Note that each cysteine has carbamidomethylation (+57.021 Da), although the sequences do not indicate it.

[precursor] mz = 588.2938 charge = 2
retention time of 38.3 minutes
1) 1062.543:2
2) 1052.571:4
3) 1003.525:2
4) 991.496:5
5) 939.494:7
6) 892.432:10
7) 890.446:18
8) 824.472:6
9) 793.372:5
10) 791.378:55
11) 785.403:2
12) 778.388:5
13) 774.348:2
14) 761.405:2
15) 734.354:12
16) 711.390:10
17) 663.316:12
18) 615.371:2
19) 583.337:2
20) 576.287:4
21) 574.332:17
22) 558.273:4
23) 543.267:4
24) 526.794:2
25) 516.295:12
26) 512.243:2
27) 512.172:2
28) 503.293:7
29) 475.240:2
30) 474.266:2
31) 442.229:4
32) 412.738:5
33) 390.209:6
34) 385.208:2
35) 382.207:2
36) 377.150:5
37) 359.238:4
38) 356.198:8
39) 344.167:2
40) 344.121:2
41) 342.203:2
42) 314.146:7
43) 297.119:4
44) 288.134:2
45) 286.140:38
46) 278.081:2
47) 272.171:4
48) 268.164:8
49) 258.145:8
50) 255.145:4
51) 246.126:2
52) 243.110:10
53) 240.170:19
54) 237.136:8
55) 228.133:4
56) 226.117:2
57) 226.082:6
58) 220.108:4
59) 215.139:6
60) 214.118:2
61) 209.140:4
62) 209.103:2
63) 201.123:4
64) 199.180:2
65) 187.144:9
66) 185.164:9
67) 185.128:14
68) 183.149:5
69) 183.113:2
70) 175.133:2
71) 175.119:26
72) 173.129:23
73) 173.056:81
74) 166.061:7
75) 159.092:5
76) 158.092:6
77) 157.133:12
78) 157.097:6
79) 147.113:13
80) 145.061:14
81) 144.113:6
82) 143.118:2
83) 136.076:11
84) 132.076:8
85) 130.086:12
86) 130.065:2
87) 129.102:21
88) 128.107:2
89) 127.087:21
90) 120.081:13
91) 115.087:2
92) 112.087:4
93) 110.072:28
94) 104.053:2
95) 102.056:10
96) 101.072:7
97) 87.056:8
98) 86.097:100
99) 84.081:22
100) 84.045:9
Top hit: [Carbamyl]-EIVGASTNWR, 0.99
Precursor mass error: -0.0 ppm | Intensity explained: 49% | Measured neutral mass: 1174.573 Da | Order not fixed by the main ion series: N8-W9
Peak annotations:
| m/z | ion |
|---|---|
| 84.045 | imm E-H2O |
| 86.097 | imm L/I |
| 87.056 | imm N |
| 102.056 | imm E |
| 112.087 | imm R-NH3 |
| 129.102 | VG-CO internal |
| 145.061 | a1 |
| 157.097 | VG internal |
| 158.092 | y1-NH3 |
| 159.092 | imm W |
| 173.056 | b1 |
| 175.119 | y1 |
| 228.133 | VGA internal |
| 258.145 | a2 |
| 286.140 | b2 |
| 344.167 | y2-NH3 |
| 385.208 | b3 |
| 442.229 | b4 |
| 475.240 | y3 |
| 558.273 | y4-H2O |
| 576.287 | y4 |
| 663.316 | y5 |
| 734.354 | y6 |
| 774.348 | y7-NH3 |
| 791.378 | y7 |
| 890.446 | y8 |
| 1003.525 | y9 |

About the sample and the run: Material from Homo sapiens was analysed. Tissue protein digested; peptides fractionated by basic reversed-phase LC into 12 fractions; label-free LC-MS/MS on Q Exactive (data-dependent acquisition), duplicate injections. Conditions of this sample: material: lung tissue; clinical group: lung squamous cell carcinoma tumor; method: label-free LC-MS/MS, Q Exactive, basic reversed-phase fractionation; fraction: bRPLC fraction 11. The peptides result from digestion with trypsin. How were the ions fragmented? By HCD.